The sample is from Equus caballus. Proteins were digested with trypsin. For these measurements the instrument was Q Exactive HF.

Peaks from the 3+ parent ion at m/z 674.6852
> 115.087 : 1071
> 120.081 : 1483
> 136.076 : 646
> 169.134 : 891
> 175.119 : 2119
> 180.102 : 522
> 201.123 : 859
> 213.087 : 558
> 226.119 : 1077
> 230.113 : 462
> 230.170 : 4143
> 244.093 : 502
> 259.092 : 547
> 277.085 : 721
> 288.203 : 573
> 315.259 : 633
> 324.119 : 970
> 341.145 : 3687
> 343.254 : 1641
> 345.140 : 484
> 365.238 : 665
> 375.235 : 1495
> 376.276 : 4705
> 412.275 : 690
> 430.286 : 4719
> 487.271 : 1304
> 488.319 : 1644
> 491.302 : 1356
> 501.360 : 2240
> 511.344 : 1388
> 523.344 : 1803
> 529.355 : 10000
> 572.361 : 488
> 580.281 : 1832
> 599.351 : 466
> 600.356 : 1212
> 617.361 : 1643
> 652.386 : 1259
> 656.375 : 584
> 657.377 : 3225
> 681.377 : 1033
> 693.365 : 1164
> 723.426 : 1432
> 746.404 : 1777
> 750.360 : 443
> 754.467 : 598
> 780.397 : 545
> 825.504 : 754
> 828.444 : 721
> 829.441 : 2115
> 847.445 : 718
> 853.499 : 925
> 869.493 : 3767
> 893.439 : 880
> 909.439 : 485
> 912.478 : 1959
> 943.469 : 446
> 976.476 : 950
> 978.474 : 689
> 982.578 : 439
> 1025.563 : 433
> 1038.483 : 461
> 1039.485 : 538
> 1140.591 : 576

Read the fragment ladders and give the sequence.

The 3+ precursor ion, m/z 674.6852, has neutral mass 2021.034 Da.

y series from the C-terminal end, starting value H2O + H+ (19.018):
y1 175.119: +156.101 = R
y2 288.203: +113.084 = L/I
y3 375.235: +87.032 = S
y4 488.319: +113.084 = L/I
y5 617.361: +129.042 = E
y6 746.404: +129.043 = E
y7 893.439: +147.035 = M(+15.99)
Taking the last y ion from MH+ leaves 1128.60 = a stretch of undetermined residues

From the N-terminus, the b series, with one proton (1.007) as its origin:
b1 343.254: +342.247 = L/I with the terminal +229.16
b2 430.286: +87.032 = S
b3 529.355: +99.069 = V
b5 754.467: +225.112 = a gap that may be P + Q (this step gives no order)
b6 869.493: +115.026 = D
b7 982.578: +113.085 = L/I

Given the precursor mass, the b ion at 982.578 and the y ion at 893.439 break bonds that are 147.03 apart: M(+15.99)

Result: (+229.16)-LSV[225.112]DLM(+15.99)M(+15.99)EELSLR, incomplete where a mass is shown. Mass does not tell L from I, so L stands for either.

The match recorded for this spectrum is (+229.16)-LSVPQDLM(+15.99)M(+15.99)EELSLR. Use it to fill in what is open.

PQ weighs 225.111, for the gap of 225.112.
Total: 2021.038 Da calculated, 2021.034 Da from the precursor.

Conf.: very high, 99%
Peak labels: 529.355 -> b3 | 430.286 -> b2 | 230.170 -> cleaved tag | 869.493 -> b6 | 341.145 -> PQD internal | 501.360 -> a3 | 175.119 -> y1 | 829.441 -> y7-CH4SO | 746.404 -> y6 | 488.319 -> y4 | 617.361 -> y5 | 343.254 -> b1 | 375.235 -> y3 | 511.344 -> b3-H2O | 226.119 -> PQ internal | 976.476 -> y8-CH4SO | 893.439 -> y7 | 201.123 -> LS internal | 277.085 -> M(+15.99)E internal | 412.275 -> b2-H2O | 315.259 -> a1 | 754.467 -> b5 | 288.203 -> y2 | 259.092 -> EE internal | 244.093 -> QD internal | 599.351 -> y5-H2O | 982.578 -> b7